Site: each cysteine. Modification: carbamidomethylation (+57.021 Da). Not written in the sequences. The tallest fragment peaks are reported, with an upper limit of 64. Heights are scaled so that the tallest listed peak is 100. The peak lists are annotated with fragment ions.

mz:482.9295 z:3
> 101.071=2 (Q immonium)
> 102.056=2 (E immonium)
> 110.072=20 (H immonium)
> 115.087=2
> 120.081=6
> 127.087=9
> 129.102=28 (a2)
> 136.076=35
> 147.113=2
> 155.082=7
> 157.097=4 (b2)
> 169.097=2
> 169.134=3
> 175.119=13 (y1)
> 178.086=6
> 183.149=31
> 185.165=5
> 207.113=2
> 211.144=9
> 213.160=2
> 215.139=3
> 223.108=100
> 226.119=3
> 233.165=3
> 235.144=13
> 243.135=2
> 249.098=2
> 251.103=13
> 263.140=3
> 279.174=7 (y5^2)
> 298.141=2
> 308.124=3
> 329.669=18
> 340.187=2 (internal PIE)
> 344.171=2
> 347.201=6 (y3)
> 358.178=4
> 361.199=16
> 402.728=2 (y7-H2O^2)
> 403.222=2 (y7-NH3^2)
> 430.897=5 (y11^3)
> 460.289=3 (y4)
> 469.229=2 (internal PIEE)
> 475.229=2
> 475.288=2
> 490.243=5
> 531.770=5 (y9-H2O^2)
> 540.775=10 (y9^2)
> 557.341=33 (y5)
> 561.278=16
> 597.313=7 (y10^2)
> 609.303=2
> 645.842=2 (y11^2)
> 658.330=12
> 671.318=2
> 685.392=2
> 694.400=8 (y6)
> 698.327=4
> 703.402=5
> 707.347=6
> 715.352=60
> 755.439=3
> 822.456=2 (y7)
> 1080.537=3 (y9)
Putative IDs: {"GVPIEEQHPITAR": "99%"}
PTMs: none
Chemical formula: C63H103N19O20
Calculated mass: 1445.7627 Da
Matched intensity: 28%
Backbone bonds with an ion: 9 of 12
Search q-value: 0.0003
Taxon: Chlamydomonas reinhardtii
Precursor neutral mass: 1445.767 Da
Specificity: one end was not made by the enzyme

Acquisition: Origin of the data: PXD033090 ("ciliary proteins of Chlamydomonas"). Sample species: Chlamydomonas reinhardtii. Digest: trypsin. These are HCD spectra acquired on Q Exactive HF.